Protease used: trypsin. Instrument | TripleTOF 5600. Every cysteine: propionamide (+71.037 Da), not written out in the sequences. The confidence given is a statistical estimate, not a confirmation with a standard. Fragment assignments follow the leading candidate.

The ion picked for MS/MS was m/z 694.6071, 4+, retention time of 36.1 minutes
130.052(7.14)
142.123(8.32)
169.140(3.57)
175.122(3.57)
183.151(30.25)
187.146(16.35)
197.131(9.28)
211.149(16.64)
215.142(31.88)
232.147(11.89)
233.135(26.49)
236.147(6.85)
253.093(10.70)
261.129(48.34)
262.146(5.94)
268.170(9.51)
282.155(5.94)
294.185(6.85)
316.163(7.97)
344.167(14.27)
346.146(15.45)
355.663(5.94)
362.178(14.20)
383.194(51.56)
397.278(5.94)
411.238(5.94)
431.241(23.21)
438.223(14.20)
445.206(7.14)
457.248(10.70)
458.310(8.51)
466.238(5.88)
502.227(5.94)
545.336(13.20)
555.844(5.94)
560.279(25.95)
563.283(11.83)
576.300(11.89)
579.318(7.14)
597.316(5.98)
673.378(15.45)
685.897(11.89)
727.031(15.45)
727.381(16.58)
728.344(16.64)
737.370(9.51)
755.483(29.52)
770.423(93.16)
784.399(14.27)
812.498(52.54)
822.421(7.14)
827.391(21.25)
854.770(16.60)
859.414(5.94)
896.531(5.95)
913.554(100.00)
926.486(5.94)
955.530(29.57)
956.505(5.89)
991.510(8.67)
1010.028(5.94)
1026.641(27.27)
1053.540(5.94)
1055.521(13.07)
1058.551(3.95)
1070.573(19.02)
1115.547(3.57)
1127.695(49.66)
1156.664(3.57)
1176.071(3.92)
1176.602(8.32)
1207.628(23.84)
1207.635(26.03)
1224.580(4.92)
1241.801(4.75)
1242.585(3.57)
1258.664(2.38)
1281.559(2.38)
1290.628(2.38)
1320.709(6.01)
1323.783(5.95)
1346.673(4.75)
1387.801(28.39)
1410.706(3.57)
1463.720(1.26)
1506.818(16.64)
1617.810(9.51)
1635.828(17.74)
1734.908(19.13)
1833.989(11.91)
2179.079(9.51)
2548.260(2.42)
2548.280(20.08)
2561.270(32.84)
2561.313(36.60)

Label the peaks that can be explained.
175.122 y_1
431.241 y_4
560.279 y_5
673.378 y_6
770.423 y_7
955.530 y_9
1070.573 y_10
1207.628 y_11
1320.709 y_12
1506.818 y_13
1635.828 y_14
1734.908 y_15
1833.989 y_16
2179.079 y_19
727.031 y_19 3+
1176.071 y_21 2+
784.399 y_21 3+
2561.270 y_23
215.142 b_2
597.316 b_6
1053.540 y_10-NH3
1617.810 y_14-H2O
197.131 b_2-H2O
294.185 b_3-H2O
579.318 b_6-H2O
187.146 a_2
268.170 int(PIG)
346.146 int(PTM(ox))
383.194 int(PIGD)

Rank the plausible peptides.
LTPIGDPTM(ox)VVEWLHDGKPLEAANR
Posterior probability: 99%
Alternatives: none in contention
Likely interfering peptide: M(ox)LTLTGPLSIIGR (2+, m/z 694.40): b_2 261.129, b_3 362.178, y_4 458.310, y_7 755.483, y_9 913.554, y_10 1026.641